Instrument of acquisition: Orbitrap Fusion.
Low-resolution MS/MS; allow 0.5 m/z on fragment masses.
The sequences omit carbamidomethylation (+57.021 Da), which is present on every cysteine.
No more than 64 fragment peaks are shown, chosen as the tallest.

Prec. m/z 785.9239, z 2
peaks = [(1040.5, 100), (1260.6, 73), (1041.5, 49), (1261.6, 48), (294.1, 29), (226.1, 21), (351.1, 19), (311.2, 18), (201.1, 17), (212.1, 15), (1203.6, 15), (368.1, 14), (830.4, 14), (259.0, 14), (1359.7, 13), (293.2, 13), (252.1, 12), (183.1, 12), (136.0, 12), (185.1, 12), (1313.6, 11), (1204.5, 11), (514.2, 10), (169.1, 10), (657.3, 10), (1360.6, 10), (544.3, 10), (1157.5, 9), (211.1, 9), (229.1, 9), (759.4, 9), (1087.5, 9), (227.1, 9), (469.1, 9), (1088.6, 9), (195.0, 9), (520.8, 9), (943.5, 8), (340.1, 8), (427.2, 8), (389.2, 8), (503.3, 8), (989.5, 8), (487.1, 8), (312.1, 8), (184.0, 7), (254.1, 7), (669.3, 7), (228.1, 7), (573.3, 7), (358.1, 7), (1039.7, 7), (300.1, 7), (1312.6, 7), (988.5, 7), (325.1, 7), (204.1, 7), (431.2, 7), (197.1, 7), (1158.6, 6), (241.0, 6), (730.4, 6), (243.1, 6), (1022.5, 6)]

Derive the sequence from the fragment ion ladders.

Given a precursor m/z of 785.9239 and a charge of 2+, the neutral mass equals 1569.833 Da.

The y series goes from the C-terminus, and its starting value is water plus a proton (19.018):
y ion 185.1: +166.1 = a gap, not read here
y ion 573.3: +388.2 = a gap, not read here
y ion 759.4: +186.1 = W
y ion 830.4: +71.0 = A
y ion 943.5: +113.1 = L/I
y ion 1040.5: +97.0 = P
y ion 1203.6: +163.1 = Y
y ion 1260.6: +57.0 = G
y ion 1359.7: +99.1 = V
What remains between the final y ion and the whole peptide (MH+)? 211.1 = a gap (could be N + P, in either order)

With a proton (1.007) as the starting point, the b ladder from the N-terminus reads:
b2 212.1: +211.1 = a gap (could be N + P, in either order)
b3 311.2: +99.1 = V
b4 368.1: +56.9 = G

The steps fix [211.1 Da]VGYPLAW[388.2 Da][166.1 Da], where a mass stands for residues that they leave open. Mass does not tell L from I, so L stands for either.

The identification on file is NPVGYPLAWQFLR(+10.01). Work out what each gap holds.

Gap 211.1 -> NP (211.096)
Gap 388.2 -> QFL (388.211)
Gap 166.1 -> R(+10.01) (166.109)
Whole peptide: calculated 1569.833 Da, measured 1569.833.

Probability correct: 0.99
What each peak is: immonium Y at 136.0; y1 at 185.1; b2-NH3 at 195.0; b2 at 212.1; b3-H2O at 293.2; b3-NH3 at 294.1; b3 at 311.2; a4 at 340.1; b4-NH3 at 351.1; b4 at 368.1; y3-H2O at 427.2; a5 at 503.3; b5-NH3 at 514.2; y8^2 at 520.8; y4 at 573.3; y5 at 759.4; y6 at 830.4; y7 at 943.5; y8-H2O at 1022.5; y8 at 1040.5; y8 M+1 at 1041.5; y9 at 1203.6; y9 M+1 at 1204.5; y10 at 1260.6; y10 M+1 at 1261.6; y11 at 1359.7; y11 M+1 at 1360.6